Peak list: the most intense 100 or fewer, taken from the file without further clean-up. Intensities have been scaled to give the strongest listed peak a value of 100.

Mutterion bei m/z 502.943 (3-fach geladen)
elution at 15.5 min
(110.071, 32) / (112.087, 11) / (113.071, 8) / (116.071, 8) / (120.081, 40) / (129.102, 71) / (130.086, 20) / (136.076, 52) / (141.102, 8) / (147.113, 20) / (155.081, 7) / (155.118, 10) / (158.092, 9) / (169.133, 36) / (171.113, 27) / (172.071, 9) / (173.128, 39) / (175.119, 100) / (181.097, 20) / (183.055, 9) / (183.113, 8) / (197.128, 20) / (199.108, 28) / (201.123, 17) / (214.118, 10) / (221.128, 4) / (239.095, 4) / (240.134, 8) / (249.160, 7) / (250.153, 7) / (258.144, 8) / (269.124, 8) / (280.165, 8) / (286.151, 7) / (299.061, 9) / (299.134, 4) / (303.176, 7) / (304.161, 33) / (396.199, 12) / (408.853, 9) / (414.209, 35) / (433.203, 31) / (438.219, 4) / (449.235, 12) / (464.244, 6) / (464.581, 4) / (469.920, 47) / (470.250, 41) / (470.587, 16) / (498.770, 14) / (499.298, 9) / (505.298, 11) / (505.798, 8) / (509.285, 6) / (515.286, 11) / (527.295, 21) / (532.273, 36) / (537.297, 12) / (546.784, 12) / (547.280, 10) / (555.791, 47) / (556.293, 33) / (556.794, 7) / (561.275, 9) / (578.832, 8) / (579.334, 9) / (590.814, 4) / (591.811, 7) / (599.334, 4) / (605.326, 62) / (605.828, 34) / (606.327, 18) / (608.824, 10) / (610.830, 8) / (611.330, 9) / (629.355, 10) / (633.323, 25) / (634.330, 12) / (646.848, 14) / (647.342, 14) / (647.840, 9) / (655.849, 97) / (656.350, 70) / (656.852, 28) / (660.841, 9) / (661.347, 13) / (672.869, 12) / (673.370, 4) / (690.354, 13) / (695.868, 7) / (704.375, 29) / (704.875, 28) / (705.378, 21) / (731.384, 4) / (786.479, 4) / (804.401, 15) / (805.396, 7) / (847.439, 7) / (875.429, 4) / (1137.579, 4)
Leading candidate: VPTVNVSNHRLDR, probability 99%
Mods: none
Calculated monoisotopic mass: 1505.8063 Da
Matched intensity: 48%
Backbone bonds with an ion: 8 of 12
Order taken from the database: S7-H9, R10-D12
Assigned peaks: 110.071 (imm(H)); 112.087 (imm(R-NH3)); 158.092 (y1-NH3+); 169.133 (a2+); 175.119 (y1+); 197.128 (b2+); 280.165 (y4++); 449.235 (y7++); 469.920 (y12+++); 470.250 (y12+++ isotope); 470.587 (y12+++ 2nd isotope); 498.770 (y8++); 546.784 (y9-H2O++); 555.791 (y9++); 556.293 (y9++ isotope); 556.794 (y9++ 2nd isotope); 605.326 (y10++); 605.828 (y10++ isotope); 606.327 (y10++ 2nd isotope); 646.848 (y11-H2O++); 647.342 (y11-NH3++); 647.840 (y11-NH3++ isotope); 655.849 (y11++); 656.350 (y11++ isotope); 656.852 (y11++ 2nd isotope); 695.868 (y12-NH3++); 704.375 (y12++); 704.875 (y12++ isotope); 705.378 (y12++ 2nd isotope)

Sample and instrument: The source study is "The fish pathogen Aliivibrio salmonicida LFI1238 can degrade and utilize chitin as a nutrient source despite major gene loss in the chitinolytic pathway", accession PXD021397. Sample: Aliivibrio salmonicida LFI1238. The sample: strain: LFI1238; medium: minimal medium with 1% beta-chitin as sole carbon source; time: mid-exponential phase. Digestion was done with trypsin. The instrument was Q Exactive, and the fragmentation method was HCD.